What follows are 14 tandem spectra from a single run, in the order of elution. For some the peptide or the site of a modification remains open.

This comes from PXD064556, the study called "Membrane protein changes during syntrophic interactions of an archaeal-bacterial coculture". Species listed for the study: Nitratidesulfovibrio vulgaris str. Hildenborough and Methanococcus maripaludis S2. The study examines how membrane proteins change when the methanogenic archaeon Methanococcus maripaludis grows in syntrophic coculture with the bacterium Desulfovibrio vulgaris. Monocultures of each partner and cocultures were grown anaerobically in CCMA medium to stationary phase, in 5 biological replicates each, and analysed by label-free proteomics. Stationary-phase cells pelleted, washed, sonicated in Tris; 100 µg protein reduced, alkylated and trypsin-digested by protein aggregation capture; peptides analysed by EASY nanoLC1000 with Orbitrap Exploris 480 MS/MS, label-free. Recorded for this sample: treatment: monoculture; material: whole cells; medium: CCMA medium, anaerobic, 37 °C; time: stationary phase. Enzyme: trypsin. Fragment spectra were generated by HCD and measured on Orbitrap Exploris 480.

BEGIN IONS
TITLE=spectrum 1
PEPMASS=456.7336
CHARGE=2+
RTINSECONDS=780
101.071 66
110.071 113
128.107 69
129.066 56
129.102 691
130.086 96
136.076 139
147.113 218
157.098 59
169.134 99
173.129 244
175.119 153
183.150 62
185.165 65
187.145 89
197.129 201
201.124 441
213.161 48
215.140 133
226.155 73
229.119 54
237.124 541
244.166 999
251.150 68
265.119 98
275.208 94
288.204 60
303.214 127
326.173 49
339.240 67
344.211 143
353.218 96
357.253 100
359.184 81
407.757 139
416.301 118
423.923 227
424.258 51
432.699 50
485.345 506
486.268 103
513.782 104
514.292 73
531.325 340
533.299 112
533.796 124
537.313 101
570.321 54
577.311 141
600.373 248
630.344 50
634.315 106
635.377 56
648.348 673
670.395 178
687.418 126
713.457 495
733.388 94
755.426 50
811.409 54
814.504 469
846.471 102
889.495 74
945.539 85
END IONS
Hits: {"TYATVW[Oxidation]R": "fair"}
Peak assignments:
136.08  immonium Y
175.12  y1
237.12  a2
265.12  b2
359.18  y2-H2O
577.31  y4
648.35  y5
811.41  y6

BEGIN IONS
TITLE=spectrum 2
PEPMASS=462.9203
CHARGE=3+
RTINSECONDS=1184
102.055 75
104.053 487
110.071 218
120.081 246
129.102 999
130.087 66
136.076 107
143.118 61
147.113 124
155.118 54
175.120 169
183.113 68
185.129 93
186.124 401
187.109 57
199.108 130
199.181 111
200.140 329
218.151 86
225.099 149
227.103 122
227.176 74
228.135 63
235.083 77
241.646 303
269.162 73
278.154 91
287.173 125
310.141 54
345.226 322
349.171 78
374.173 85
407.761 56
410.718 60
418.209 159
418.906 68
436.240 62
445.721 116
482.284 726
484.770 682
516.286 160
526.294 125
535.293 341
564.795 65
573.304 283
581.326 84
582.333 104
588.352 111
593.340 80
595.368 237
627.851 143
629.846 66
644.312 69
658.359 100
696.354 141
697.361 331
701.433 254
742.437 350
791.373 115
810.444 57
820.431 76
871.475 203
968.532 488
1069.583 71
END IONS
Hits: {"MGKTPEFIHGLR via the M+1 peak": "firm"}
Share of listed intensity explained: 57%
Backbone bonds with an ion: 9 of 11
Species: Methanococcus maripaludis
Residues the ladder does not order: G2-K3, G10-L11
Peak assignments:
102.06  immonium E
104.05  immonium M
110.07  immonium H
120.08  immonium F
175.12  y1
186.12  int(GK)
199.11  int(TP)
227.10  int(PE)
241.65  y4(2+)
269.16  int(GKT-H2O)
287.17  int(GKT)
345.23  y3
374.17  int(PEF)
418.21  b4
418.91  y11(3+)
436.24  y7(2+)
482.28  y4
484.77  y8(2+)
526.29  y9-H2O(2+)
535.29  y9(2+)
595.37  y5
627.85  y11(2+)
644.31  b6
742.44  y6
791.37  b7
871.48  y7
968.53  y8
1069.58  y9

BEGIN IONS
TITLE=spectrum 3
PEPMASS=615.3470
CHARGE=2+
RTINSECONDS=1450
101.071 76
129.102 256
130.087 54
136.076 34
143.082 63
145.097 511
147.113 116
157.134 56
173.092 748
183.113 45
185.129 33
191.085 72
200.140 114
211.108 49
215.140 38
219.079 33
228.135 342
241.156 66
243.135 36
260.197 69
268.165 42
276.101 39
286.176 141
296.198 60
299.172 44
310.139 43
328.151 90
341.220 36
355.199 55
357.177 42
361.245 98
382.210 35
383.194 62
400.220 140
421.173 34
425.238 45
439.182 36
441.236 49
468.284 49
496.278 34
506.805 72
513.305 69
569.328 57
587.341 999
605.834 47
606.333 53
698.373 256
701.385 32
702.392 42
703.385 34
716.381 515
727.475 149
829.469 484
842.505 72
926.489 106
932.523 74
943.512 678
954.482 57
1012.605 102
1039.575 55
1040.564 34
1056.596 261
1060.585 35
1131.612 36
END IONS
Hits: {"TALNIEPETIK via the M+1 peak": "firm"}
Share of listed intensity explained: 82%
Backbone bonds with an ion: 8 of 10
Species: Methanococcus maripaludis
Residues the ladder does not order: T1-A2, P7-E8
Peak assignments:
129.10  y1-H2O
130.09  y1-NH3
145.10  a2
147.11  y1
157.13  int(AL-CO)
173.09  b2
185.13  int(AL)
200.14  int(LN-CO)
215.14  int(TI)
228.14  int(LN)
243.14  int(IE)
260.20  y2
268.17  b3-H2O
286.18  b3
299.17  int(ALN)
310.14  int(PET-H2O)
328.15  int(PET)
341.22  int(LNI)
357.18  int(NIE)
361.25  y3
382.21  b4-H2O
383.19  b4-NH3
400.22  b4
441.24  int(PETI)
496.28  b5-NH3
513.31  b5
569.33  y5-H2O
587.34  y5
605.83  p-H2O(2+)
606.33  p-NH3(2+)
698.37  y6-H2O
716.38  y6
829.47  y7
926.49  y8-NH3
943.51  y8
1039.58  y9-NH3
1056.60  y9

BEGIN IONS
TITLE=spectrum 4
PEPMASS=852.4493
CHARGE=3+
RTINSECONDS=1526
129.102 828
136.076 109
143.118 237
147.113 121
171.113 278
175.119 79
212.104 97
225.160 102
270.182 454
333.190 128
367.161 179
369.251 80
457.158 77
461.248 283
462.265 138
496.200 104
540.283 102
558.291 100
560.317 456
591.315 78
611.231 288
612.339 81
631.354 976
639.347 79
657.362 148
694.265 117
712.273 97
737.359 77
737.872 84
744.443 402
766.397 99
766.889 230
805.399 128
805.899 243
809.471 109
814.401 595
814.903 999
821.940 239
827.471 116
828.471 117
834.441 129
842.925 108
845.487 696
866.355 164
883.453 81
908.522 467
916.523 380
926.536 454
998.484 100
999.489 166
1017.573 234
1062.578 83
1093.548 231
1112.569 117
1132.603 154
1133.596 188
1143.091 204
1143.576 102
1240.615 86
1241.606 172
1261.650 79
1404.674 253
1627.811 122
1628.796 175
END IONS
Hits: {"GLVVNEKSVPGPDEDTATIAVQSAR via the M+2 peak": "firm"}
Share of listed intensity explained: 64%
Backbone bonds with an ion: 18 of 24
Species: Methanococcus maripaludis
Residues the ladder does not order: G1-L2, N5-E6, K7-S8, P10-G11, P12-D13, S23-A24
Peak assignments:
143.12  a2
171.11  b2
175.12  y1
270.18  b3
333.19  y3
367.16  int(PGPD)
369.25  b4
457.16  int(PDED)
461.25  y4
558.29  y11-NH3(2+)
560.32  y5
611.23  int(PGPDED)
612.34  b6
631.35  y6
737.36  y14(2+)
744.44  y7
805.40  y16-H2O(2+)
805.90  y16-NH3(2+)
814.40  y16(2+)
814.90  y16(2+)+i
827.47  b8
828.47  y8-NH3
845.49  y8
908.52  b9-H2O
916.52  y9
926.54  b9
1017.57  y10
1132.60  y11
1133.60  y11+i
1261.65  y12
1627.81  y16

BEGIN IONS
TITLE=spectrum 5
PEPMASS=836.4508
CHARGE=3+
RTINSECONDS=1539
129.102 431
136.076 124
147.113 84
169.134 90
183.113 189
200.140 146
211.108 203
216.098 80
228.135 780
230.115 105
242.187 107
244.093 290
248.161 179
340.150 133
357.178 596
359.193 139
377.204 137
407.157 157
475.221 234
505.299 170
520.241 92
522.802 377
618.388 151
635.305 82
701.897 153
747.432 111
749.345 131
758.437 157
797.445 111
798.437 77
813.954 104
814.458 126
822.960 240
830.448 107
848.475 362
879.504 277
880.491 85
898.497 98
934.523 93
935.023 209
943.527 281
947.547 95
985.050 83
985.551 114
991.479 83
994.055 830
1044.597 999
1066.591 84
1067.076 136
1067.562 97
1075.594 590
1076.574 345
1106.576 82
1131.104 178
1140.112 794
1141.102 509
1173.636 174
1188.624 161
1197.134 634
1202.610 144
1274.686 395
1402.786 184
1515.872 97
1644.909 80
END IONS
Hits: {"INEYTQIELKTEPVTELKETK via the M+1 peak": "firm"}
Share of listed intensity explained: 85%
Backbone bonds with an ion: 20 of 20
Species: Methanococcus maripaludis
Residues the ladder does not order: none
Peak assignments:
129.10  y1-H2O
136.08  immonium Y
147.11  y1
200.14  a2
211.11  b2-NH3
216.10  int(NE-CO)
228.14  b2
230.12  int(TQ)
242.19  int(LK)
244.09  int(NE)
248.16  y2
340.15  b3-NH3
357.18  b3
359.19  y3-H2O
377.20  y3
407.16  int(NEY)
505.30  y4
520.24  b4
522.80  y9(2+)
618.39  y5
701.90  y12(2+)
747.43  y6
749.35  b6
758.44  y13(2+)
813.95  y14-H2O(2+)
814.46  y14-H2O(2+)+i
822.96  y14(2+)
830.45  p-NH3(3+)
848.48  y7
879.50  y15(2+)
934.52  y16-H2O(2+)
935.02  y16-NH3(2+)
943.53  y16(2+)
947.55  y8
985.05  y17-H2O(2+)
985.55  y17-H2O(2+)+i
991.48  b8
994.06  y17(2+)
1044.60  y9
1066.59  y18-H2O(2+)
1067.08  y18-NH3(2+)
1075.59  y18(2+)
1131.10  y19-H2O(2+)
1140.11  y19(2+)
1173.64  y10
1188.62  y20-NH3(2+)
1197.13  y20(2+)
1274.69  y11
1402.79  y12
1515.87  y13
1644.91  y14

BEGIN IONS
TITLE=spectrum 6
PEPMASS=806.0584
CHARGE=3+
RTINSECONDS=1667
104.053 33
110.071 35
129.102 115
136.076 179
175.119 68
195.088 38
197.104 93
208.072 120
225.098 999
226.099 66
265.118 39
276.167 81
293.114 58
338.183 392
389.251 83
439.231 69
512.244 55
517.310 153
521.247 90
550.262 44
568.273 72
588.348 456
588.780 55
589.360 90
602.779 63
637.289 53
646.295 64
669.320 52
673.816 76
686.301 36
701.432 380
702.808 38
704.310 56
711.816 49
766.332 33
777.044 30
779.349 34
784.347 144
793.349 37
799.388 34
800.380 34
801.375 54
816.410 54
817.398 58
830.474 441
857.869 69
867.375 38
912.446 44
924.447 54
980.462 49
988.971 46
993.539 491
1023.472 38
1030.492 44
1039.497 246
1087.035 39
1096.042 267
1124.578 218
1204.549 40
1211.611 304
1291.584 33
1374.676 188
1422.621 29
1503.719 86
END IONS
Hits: {"SHITETDKEYSMYEIAQITR via the M+1 peak": "firm"}
Share of listed intensity explained: 88%
Backbone bonds with an ion: 18 of 19
Species: Methanococcus maripaludis
Residues the ladder does not order: S1-H2
Peak assignments:
104.05  immonium M
110.07  immonium H
136.08  immonium Y
175.12  y1
197.10  a2
225.10  b2
265.12  int(EY-CO)
276.17  y2
293.11  int(EY)
338.18  b3
389.25  y3
439.23  b4
512.24  b9-H2O(2+)
517.31  y4
521.25  b9(2+)
550.26  b5-H2O
568.27  b5
588.35  y5
602.78  b10(2+)
637.29  b11-H2O(2+)
646.30  b11(2+)
669.32  b6
701.43  y6
702.81  b12-H2O(2+)
711.82  b12(2+)
766.33  b7-H2O
784.35  b7
793.35  b13(2+)
816.41  y13(2+)
830.47  y7
857.87  b14(2+)
912.45  b8
924.45  y15(2+)
980.46  y16-NH3(2+)
988.97  y16(2+)
993.54  y8
1023.47  b9-H2O
1030.49  y17-H2O(2+)
1039.50  y17(2+)
1087.04  y18-H2O(2+)
1096.04  y18(2+)
1124.58  y9
1204.55  b10
1211.61  y10
1291.58  b11
1374.68  y11
1422.62  b12
1503.72  y12

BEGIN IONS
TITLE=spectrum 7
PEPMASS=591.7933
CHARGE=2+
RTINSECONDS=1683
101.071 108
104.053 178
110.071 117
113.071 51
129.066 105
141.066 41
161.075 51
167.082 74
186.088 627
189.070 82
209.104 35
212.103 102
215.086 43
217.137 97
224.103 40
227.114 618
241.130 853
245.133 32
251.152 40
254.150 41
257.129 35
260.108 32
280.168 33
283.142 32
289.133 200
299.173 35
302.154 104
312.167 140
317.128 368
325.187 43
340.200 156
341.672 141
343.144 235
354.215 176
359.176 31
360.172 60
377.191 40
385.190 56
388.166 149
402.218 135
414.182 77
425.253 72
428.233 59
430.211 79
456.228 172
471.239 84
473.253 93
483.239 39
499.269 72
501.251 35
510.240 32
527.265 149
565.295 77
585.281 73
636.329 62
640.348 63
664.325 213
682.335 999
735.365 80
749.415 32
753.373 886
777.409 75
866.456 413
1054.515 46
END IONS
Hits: {"GAGMIAPNMLHA": "firm"}
Mass error: +3.0 ppm
Share of listed intensity explained: 70%
Backbone bonds with an ion: 9 of 11
Species: Methanococcus maripaludis
Residues the ladder does not order: G1-A2, H11-A12
Peak assignments:
101.07  a2
104.05  immonium M
110.07  immonium H
129.07  b2
161.08  int(GM-CO)
186.09  b3
189.07  int(GM)
209.10  y2-H2O
212.10  int(PN)
217.14  int(MI-CO)
227.11  y2
245.13  int(MI)
251.15  int(LH)
260.11  int(AGM)
283.14  int(APN)
289.13  a4
302.15  int(GMI)
317.13  b4
340.20  y3
341.67  y6(2+)
343.14  int(PNM)
359.18  int(NML)
377.19  y7(2+)
402.22  a5
414.18  int(APNM)
430.21  b5
456.23  int(PNML)
471.24  y4
473.25  a6
483.24  b6-H2O
501.25  b6
585.28  y5
682.34  y6
753.37  y7
866.46  y8
1054.52  y10

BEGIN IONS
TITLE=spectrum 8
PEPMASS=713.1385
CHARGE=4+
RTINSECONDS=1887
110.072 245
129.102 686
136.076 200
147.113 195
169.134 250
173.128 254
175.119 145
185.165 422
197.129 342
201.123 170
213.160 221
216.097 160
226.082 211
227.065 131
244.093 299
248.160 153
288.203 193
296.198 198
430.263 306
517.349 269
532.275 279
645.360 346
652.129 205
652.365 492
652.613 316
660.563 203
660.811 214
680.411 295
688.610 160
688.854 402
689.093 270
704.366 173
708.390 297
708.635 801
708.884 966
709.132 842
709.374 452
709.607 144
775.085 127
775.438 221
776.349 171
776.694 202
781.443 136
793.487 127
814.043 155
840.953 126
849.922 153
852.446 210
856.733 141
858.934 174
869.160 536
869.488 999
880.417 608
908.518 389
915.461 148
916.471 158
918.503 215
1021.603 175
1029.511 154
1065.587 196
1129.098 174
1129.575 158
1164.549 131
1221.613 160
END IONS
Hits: {"QDPSVIKLHKDSINAHFDILSELTK via the M+1 peak": "tentative", "QDPSVIKLHKDSIN[Deamidated]AHFDILSELTK": "speculative"}
Peak assignments under the best match:
110.07  immonium H
129.10  y1-H2O
147.11  y1
216.10  a2
226.08  b2-H2O
227.07  b2-NH3
244.09  b2
248.16  y2
708.39  p-H2O(4+)
708.64  p-NH3(4+)
708.88  p-NH3(4+)+i
709.13  p-NH3(4+)+2i
869.16  y23(3+)
869.49  y23(3+)+i
918.50  y8
1065.59  y9

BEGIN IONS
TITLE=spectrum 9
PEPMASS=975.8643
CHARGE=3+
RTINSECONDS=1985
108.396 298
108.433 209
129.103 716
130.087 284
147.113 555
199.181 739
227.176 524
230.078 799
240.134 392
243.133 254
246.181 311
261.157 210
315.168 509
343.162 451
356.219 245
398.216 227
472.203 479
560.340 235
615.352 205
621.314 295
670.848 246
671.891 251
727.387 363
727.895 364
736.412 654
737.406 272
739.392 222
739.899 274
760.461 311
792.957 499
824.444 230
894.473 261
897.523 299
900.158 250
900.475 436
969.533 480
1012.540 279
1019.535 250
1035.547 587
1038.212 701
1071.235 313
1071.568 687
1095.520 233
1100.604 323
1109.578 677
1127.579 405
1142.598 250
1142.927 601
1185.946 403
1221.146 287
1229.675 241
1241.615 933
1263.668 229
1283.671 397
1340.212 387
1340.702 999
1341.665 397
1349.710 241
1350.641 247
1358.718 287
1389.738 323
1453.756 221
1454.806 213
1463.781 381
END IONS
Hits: {"IIEKNKNFIELELVNDDHSLSNLVK via the M+1 peak": "firm"}
Share of listed intensity explained: 59%
Backbone bonds with an ion: 16 of 24
Species: Methanococcus maripaludis
Residues the ladder does not order: N5-E10, S19-L20, S21-N22
Peak assignments:
129.10  y1-H2O
130.09  y1-NH3
147.11  y1
199.18  a2
227.18  b2
230.08  int(ND)
243.13  int(IE)
246.18  y2
315.17  int(LSN)
356.22  b3
560.34  y5
615.35  b10(2+)
621.31  y11(2+)
670.85  y12(2+)
671.89  b11(2+)
727.39  y13(2+)
727.90  b12-NH3(2+)
736.41  b12(2+)
760.46  y7
792.96  b13(2+)
897.52  y8
969.53  p-H2O(3+)
1012.54  y9
1109.58  y10-H2O
1127.58  y10
1221.15  y21(2+)
1229.68  b10
1241.62  y11
1283.67  b22(2+)
1340.21  b23(2+)
1340.70  y12
1349.71  y23(2+)
1389.74  b24(2+)
1453.76  y13
1454.81  b12-NH3

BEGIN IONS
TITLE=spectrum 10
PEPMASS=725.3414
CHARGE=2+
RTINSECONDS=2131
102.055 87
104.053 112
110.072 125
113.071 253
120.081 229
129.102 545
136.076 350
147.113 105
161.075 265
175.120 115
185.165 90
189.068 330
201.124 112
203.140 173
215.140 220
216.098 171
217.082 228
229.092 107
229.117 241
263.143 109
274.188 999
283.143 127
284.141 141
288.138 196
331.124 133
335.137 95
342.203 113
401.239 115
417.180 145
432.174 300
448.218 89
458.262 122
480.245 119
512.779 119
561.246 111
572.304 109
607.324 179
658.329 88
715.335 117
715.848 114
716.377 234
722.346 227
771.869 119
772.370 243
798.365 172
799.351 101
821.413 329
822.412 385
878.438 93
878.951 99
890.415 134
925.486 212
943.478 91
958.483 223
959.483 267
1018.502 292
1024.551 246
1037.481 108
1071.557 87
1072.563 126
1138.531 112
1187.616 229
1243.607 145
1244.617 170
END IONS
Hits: {"SENTPWYNGPTLA": "firm"}
Mass error: +7.6 ppm
Share of listed intensity explained: 16%
Backbone bonds with an ion: 7 of 12
Species: Methanococcus maripaludis
Residues the ladder does not order: S1-E2, P5-Y7, P10-T11, L12-A13
Peak assignments:
102.06  immonium E
136.08  immonium Y
203.14  y2
217.08  b2
331.12  b3
401.24  y4
432.17  b4
458.26  y5
572.30  y6
1018.50  y9

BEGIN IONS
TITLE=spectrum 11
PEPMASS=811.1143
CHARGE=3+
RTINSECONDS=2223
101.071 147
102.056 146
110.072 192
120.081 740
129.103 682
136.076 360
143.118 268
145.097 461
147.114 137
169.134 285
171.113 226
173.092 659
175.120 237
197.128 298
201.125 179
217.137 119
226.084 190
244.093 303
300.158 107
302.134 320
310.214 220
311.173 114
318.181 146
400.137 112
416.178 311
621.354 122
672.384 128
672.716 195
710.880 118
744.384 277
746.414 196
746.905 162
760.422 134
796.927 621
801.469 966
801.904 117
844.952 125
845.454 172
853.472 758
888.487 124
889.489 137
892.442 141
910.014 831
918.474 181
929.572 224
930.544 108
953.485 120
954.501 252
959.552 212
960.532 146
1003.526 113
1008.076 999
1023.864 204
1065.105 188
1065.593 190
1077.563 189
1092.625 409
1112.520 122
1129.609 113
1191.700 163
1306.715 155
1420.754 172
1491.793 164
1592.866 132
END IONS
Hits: {"TAENPVILTANDVYKPALMTLR via the M+1 peak": "firm"}
Share of listed intensity explained: 63%
Backbone bonds with an ion: 15 of 21
Species: Methanococcus maripaludis
Residues the ladder does not order: T1-A2, P16-L21
Peak assignments:
102.06  immonium E
136.08  immonium Y
145.10  a2
169.13  int(PV-CO)
173.09  b2
175.12  y1
197.13  int(PV)
226.08  int(EN-H2O)
244.09  int(EN)
302.13  b3
310.21  int(PVI)
311.17  int(NPV)
416.18  b4
710.88  y12(2+)
746.41  y13(2+)
796.93  y14(2+)
801.47  y7
844.95  y15-NH3(2+)
845.45  y15-NH3(2+)+i
853.47  y15(2+)
910.01  y16(2+)
929.57  y8
959.55  y17(2+)
1008.08  y18(2+)
1065.11  y19(2+)
1092.63  y9
1129.61  y20(2+)
1191.70  y10
1306.72  y11
1420.75  y12
1491.79  y13
1592.87  y14

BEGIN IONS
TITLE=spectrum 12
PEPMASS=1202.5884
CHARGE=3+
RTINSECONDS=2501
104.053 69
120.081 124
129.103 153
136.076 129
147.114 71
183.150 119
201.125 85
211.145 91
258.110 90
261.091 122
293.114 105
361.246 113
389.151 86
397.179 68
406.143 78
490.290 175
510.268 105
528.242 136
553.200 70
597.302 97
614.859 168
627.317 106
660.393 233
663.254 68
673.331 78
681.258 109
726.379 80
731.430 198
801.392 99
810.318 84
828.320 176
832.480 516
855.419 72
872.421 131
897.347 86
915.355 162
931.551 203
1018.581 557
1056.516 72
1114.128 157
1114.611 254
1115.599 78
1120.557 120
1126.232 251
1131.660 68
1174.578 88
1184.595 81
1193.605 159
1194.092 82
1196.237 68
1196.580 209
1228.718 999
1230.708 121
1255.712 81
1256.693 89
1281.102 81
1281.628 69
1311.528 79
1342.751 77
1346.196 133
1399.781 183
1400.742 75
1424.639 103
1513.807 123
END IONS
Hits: {"EYMEQFSPNGQIYQAGTFNGNPISVTAGIETLK via the M+1 peak": "good"}
Share of listed intensity explained: 69%
Backbone bonds with an ion: 20 of 32
Species: Methanococcus maripaludis
Residues the ladder does not order: E1-Y2, M3-E4, P8-Q11, Y13-F18, G28-I29, T31-L32
Peak assignments:
104.05  immonium M
120.08  immonium F
129.10  y1-H2O
136.08  immonium Y
147.11  y1
183.15  int(PI-CO)
201.13  int(IS)
211.15  int(PI)
258.11  int(EQ)
261.09  int(ME)
293.11  b2
361.25  y3
389.15  int(MEQ)
406.14  b3-H2O
490.29  y4
510.27  int(PNGQI)
553.20  b4
614.86  y12(2+)
660.39  y6
663.25  b5-H2O
673.33  int(PNGQIY)
681.26  b5
731.43  y7
810.32  b6-H2O
828.32  b6
832.48  y8
897.35  b7-H2O
915.36  b7
931.55  y9
1018.58  y10
1131.66  y11
1196.24  p-H2O(3+)
1196.58  p-NH3(3+)
1228.72  y12
1311.53  b11
1342.75  y13
1399.78  y14
1424.64  b12
1513.81  y15

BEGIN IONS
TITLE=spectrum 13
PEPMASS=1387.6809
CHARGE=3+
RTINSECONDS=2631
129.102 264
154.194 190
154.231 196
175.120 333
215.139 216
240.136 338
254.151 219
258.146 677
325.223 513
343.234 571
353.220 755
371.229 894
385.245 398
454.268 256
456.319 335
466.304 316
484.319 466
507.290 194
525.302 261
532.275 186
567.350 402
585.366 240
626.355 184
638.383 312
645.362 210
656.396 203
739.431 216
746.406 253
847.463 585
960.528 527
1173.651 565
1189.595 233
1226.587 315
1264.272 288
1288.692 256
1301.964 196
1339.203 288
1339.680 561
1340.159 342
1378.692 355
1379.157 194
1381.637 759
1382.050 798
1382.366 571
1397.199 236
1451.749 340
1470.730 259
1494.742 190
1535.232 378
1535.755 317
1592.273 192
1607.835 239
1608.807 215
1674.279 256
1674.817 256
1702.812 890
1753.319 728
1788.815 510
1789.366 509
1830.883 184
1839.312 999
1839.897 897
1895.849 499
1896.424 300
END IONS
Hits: none found

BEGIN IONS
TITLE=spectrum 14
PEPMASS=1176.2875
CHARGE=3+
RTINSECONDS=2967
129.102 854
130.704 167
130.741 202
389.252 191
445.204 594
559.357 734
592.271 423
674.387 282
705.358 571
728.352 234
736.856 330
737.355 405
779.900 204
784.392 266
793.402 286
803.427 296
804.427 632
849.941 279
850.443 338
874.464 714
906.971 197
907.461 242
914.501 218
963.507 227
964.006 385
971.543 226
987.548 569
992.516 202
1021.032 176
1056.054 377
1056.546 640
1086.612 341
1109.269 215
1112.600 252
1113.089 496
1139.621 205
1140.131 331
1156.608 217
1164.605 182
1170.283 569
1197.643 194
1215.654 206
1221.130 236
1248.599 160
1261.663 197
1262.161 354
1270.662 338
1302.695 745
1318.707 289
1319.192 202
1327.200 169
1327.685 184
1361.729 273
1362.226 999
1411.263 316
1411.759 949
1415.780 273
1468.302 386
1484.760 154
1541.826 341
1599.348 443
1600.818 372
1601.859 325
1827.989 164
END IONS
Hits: {"NSKDFIVSIEDHSIIGGLGGAISEVIAEDGLNKK via the M+1 peak": "firm"}
Share of listed intensity explained: 71%
Backbone bonds with an ion: 21 of 33
Species: Methanococcus maripaludis
Residues the ladder does not order: N1-D4, S8-I9, E10-D11, H12-S13, G19-A21, G30-L31, N32-K34
Peak assignments:
129.10  y1-H2O
389.25  y3
445.20  b4
559.36  y5
592.27  b5
674.39  y6
705.36  b6
728.35  b13-NH3(2+)
736.86  b13(2+)
737.36  b13(2+)+i
784.39  b14-H2O(2+)
793.40  b14(2+)
803.43  y7
804.43  b7
849.94  b15(2+)
850.44  b15(2+)+i
874.46  y8
906.97  b17(2+)
914.50  y19(2+)
963.51  b18(2+)
964.01  b18(2+)+i
987.55  y9
1056.05  b21(2+)
1086.61  y10
1112.60  b22(2+)
1139.62  y23(2+)
1140.13  y23(2+)+i
1170.28  p-NH3(3+)
1197.64  y11-H2O
1215.65  y11
1248.60  b11
1261.66  y25(2+)
1262.16  y25(2+)+i
1302.70  y12
1361.73  y27(2+)
1362.23  b27(2+)
1411.26  y28(2+)
1411.76  y28(2+)+i
1415.78  y13
1827.99  y19